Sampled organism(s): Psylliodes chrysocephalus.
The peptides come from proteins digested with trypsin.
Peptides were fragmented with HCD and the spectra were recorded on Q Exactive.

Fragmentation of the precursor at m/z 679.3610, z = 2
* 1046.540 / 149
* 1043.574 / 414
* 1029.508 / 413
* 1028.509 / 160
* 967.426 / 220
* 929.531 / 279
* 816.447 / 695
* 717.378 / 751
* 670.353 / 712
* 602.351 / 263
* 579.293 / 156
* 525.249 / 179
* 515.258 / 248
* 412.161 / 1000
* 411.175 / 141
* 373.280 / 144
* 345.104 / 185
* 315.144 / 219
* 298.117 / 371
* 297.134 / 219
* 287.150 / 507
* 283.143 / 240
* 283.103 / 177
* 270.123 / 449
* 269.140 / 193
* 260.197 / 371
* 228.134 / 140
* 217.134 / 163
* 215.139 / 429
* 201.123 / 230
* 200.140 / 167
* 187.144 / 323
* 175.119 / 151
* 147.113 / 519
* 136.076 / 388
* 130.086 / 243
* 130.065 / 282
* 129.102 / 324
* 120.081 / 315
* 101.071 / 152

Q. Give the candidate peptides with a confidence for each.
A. QWNLVDNDILK (confident)

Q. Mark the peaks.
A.
147.113  y1 +K
260.197  y2 +L
373.280  y3 +I
602.351  y5 +ND
717.378  y6 +D
816.447  y7 +V
929.531  y8 +L
1043.574  y9 +N
315.144  b2 +QW
129.102  y1-H2O
130.086  y1-NH3
297.134  b2-H2O
298.117  b2-NH3
411.175  b3-H2O
412.161  b3-NH3
525.249  b4-NH3
967.426  b8-H2O
101.071  a1
287.150  a2
670.353  precursor-H2O++
200.140  internal NL-CO
228.134  internal NL
345.104  internal DND

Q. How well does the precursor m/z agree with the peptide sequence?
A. theoretical_mz=679.3592; error=+2.7 ppm.